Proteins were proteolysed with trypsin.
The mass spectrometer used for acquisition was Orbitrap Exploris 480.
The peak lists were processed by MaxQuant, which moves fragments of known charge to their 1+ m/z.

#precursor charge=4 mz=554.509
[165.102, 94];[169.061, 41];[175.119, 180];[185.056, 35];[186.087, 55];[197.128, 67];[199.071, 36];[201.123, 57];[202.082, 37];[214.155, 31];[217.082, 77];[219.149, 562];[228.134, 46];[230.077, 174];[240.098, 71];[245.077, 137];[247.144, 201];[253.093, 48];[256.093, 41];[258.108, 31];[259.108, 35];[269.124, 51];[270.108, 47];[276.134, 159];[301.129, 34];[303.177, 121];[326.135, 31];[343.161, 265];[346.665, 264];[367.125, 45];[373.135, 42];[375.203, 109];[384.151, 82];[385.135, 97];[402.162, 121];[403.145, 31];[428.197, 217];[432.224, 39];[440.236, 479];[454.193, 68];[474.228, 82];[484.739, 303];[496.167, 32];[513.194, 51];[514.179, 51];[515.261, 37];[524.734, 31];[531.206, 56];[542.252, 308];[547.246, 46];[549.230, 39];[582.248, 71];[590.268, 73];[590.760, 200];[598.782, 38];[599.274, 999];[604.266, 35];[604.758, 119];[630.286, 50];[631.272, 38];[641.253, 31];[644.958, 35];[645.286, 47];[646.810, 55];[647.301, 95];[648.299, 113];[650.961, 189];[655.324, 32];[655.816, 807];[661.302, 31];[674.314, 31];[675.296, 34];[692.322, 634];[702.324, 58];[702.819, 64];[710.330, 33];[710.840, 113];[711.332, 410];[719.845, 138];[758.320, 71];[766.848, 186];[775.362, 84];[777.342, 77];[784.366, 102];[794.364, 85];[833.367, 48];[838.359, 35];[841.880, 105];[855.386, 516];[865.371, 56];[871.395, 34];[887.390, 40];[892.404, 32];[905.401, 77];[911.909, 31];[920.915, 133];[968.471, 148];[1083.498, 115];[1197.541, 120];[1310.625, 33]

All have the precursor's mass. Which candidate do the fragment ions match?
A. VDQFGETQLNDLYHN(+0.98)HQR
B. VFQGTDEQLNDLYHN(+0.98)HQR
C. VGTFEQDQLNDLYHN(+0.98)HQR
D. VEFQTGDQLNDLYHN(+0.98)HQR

Candidate B.

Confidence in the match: very high
Annotated peaks: 175.119 -> y1; 186.087 -> int QG; 199.071 -> int TD-H2O; 202.082 -> int ND-CO; 217.082 -> int TD; 219.149 -> a2; 228.134 -> int LN; 230.077 -> int ND; 240.098 -> int EQ-H2O; 245.077 -> int DE; 247.144 -> b2; 253.093 -> int HN(+0.98); 258.108 -> int EQ; 276.134 -> int FQ; 301.129 -> int YH; 303.177 -> y2; 343.161 -> int LND; 346.665 -> y5(2+); 373.135 -> int DEQ; 375.203 -> b3; 402.162 -> int QGTD; 403.145 -> int GTDE; 428.197 -> y6(2+); 432.224 -> b4; 440.236 -> y3; 484.739 -> y7(2+); 515.261 -> b5-H2O; 542.252 -> y8(2+); 590.268 -> y9-H2O(2+); 590.760 -> y9-NH3(2+); 599.274 -> y9(2+); 630.286 -> b6-H2O; 631.272 -> b6-NH3; 646.810 -> y10-H2O(2+); 647.301 -> y10-NH3(2+); 648.299 -> b6; 655.816 -> y10(2+); 675.296 -> y5-NH3; 692.322 -> y5; 710.840 -> y11-H2O(2+); 711.332 -> y11-NH3(2+); 719.845 -> y11(2+); 775.362 -> y12-H2O(2+); 777.342 -> b7; 784.366 -> y12(2+); 833.367 -> y13-NH3(2+); 838.359 -> y6-NH3; 841.880 -> y13(2+); 855.386 -> y6; 887.390 -> b8-H2O; 892.404 -> y14(2+); 905.401 -> b8; 911.909 -> y15-H2O(2+); 920.915 -> y15(2+); 968.471 -> y7; 1083.498 -> y8; 1197.541 -> y9; 1310.625 -> y10